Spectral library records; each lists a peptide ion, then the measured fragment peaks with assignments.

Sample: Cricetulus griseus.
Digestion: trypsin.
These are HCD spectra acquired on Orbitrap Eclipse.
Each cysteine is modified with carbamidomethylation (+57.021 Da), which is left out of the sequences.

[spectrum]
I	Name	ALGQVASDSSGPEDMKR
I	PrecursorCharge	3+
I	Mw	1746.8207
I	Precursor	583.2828
M/Z	rel_int	Annotation
143.118	3	int LG-CO
157.134	92	a2
169.061	10
171.113	8	int LG
175.119	12	y1
185.129	45	b2
186.088	46	int GQ
200.140	3
203.067	4	int SD
240.135	4
242.151	8	b3
256.094	3	int ASD-H2O
257.125	3
259.177	10
274.104	3	int ASD
285.157	24	int GQV
299.172	11	int LGQ
303.215	4	y2
311.172	4
339.167	3
342.215	3	a4
353.183	3	b4-NH3
356.194	9	int GQVA
370.210	13	b4
373.173	3	int VASD
388.194	9	y6++
416.704	12	y7++
424.257	5
434.256	16	y3
441.284	5	a5
452.252	3	b5-NH3
460.220	9	y8++
469.279	7	b5
496.898	6
503.736	21	y9++
549.284	11	y4
561.251	14	y10++
562.932	5
574.270	13
595.761	6	y11-H2O++
604.767	45	y11++
631.280	11	y12-H2O++
640.285	100	y12++
663.314	3
678.326	5	y5
680.814	6	y13-H2O++
689.819	68	y13++
744.844	5	y14-H2O++
745.338	12	y14-NH3++
753.849	6	y14++
764.842	9
773.354	7	y15-H2O++
773.849	17	y15-NH3++
775.379	30	y6
782.359	100	y15++
795.355	3
832.401	40	y7
919.433	29	y8
924.400	5
1006.465	30	y9
1121.492	18	y10
1208.523	33	y11
1279.561	25	y12
1378.629	7	y13
Assignment confidence: 0.99

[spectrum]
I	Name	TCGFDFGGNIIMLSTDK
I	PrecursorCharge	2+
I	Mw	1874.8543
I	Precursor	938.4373
M/Z	rel_int	Annotation
169.097	8
171.076	11
175.119	23
181.620	20
181.630	25
183.149	9
211.144	16
218.060	8	int CG
226.119	8
227.049	19
228.098	37
234.091	17	a2
262.086	75	b2
262.140	9	y2
319.107	50	b3
324.229	7
363.188	18	y3
365.128	14	int CGF
398.205	7
407.229	8
438.181	26	a4
450.220	66	y4
466.177	12	b4
480.155	20	int CGFD
518.336	8
563.193	16	b5-H2O
563.305	44	y5
573.290	8
581.204	27	b5
694.345	68	y6
710.262	9	b6-H2O
728.274	8	b6
807.430	38	y7
813.448	54
863.436	6
879.440	9
879.781	7
906.458	12
906.871	20
920.510	15	y8
929.864	15
994.483	7
1003.485	9
1034.553	20	y9
1053.018	11
1069.442	10	b10
1079.632	7
1086.556	13
1087.559	15
1091.576	27	y10
1103.062	7
1136.670	10
1148.599	100	y11
1295.667	55	y12
1318.668	7
1319.170	12
1334.764	11
1341.185	7
1347.722	7
1410.695	52	y13
1557.758	15	y14
1558.764	19	y14 isotope
1614.784	45	y15
1615.787	63	y15 isotope
Assignment confidence: 0.99

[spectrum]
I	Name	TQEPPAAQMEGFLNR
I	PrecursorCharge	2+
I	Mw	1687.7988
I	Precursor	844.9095
M/Z	rel_int	Annotation
169.097	1	int PA
175.119	2	y1
181.623	1
195.077	3
200.140	4
212.103	1	b2-H2O
213.087	1	b2-NH3
228.135	3
230.114	15	b2
240.135	1	int PAA
266.150	2	int PPA
289.163	1	y2
299.172	3
306.145	1
337.188	1	int PPAA
342.130	2	b3-NH3
359.157	7	b3
377.183	2
402.247	2	y3
404.227	1
448.220	2
465.246	1	int PPAAQ
606.338	5	y5
617.307	7	y11++
657.323	3	y12-NH3++
665.834	100	y12++
695.337	2	b7
735.380	4	y6
773.412	1
866.421	6	y7
943.522	1
977.457	1	y8-NH3
994.479	8	y8
1008.462	1
1065.516	8	y9
1071.581	2
1094.492	2
1095.495	3
1136.553	4	y10
1172.627	2
1193.553	1
1233.607	15	y11
1241.559	1
1242.562	3
1330.659	28	y12
1389.629	3
1441.691	2	y13-H2O
1442.717	1
1459.700	8	y13
1461.669	1
Assignment confidence: 0.99